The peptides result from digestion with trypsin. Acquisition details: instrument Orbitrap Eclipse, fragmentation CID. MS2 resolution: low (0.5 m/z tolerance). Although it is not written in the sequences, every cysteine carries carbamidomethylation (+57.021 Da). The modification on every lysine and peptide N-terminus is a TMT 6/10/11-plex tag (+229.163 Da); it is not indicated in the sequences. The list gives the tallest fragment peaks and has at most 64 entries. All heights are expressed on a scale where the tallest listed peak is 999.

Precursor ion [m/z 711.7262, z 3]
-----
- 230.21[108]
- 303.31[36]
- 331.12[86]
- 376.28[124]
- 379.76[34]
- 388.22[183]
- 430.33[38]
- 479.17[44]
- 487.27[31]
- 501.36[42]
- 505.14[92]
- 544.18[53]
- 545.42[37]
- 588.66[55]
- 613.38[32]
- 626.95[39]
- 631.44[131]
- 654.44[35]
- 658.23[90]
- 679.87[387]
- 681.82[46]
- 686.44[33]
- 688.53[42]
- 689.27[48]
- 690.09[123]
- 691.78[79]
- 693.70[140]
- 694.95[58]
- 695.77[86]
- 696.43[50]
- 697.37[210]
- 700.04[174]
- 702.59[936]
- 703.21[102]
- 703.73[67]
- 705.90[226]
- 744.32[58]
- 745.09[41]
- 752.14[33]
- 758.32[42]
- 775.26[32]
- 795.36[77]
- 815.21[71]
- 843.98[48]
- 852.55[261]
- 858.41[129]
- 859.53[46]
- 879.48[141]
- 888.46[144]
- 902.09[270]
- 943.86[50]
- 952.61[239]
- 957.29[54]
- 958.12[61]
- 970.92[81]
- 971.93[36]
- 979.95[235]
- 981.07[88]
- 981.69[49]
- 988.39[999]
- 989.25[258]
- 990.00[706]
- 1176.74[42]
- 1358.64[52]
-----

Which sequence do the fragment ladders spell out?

The neutral mass calculated from the precursor m/z 711.7262 and charge 3+ is 2132.157 Da.

y-ion series, C-terminus onward, starting at 19.018 (water plus a proton):
y1 376.28: +357.26 = K(+229.16)
y2 505.14: +128.86 = E
y4 775.26: +270.12 = possibly N + R
y(n) 1176.74: +401.48 = residues not identified by this step
Between the last y ion and the whole peptide (MH+): 956.42 = residues not identified by this step

Stepping through the b ions from the N-terminus, beginning from a proton (1.007):
b1 331.12: +330.11 = T with the terminal +229.16
b2 430.33: +99.21 = V
b3 544.18: +113.85 = N
b4 631.44: +87.26 = S
b5 744.32: +112.88 = L/I
b6 858.41: +114.09 = N
b(n) 1358.64: +500.23 = residues not identified by this step

Given the precursor mass, the b ion at 858.41 and the y ion at 1176.74 break bonds that are 99.02 apart: V

Partial sequence: TVNSLNV[401.48 Da][270.12 Da]EK. Leu and Ile weigh the same, so both are written L.

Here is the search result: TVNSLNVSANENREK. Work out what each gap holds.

The gap of 401.48 is SANE, calculated 401.155.
The gap of 270.12 is NR, calculated 270.144.
The whole peptide comes to 2132.159 Da, against 2132.157 measured.

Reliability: almost certain
Matched peaks:
y1	376.28
y2	505.14
y4	775.26
y4++	388.22
y8	1176.74
y10++	695.77
y11++	752.14
y12++	795.36
y13++	852.55
y14++	902.09
b1	331.12
b2	430.33
b3	544.18
b4	631.44
b5	744.32
b6	858.41
b7++	479.17
b11	1358.64
b11++	679.87
b13++	815.21
b14++	879.48
y2-H2O	487.27
y4-NH3	758.32
y10-H2O++	686.44
b4-H2O	613.38
a1	303.31
p-H2O+++	705.90
b6 isotope	859.53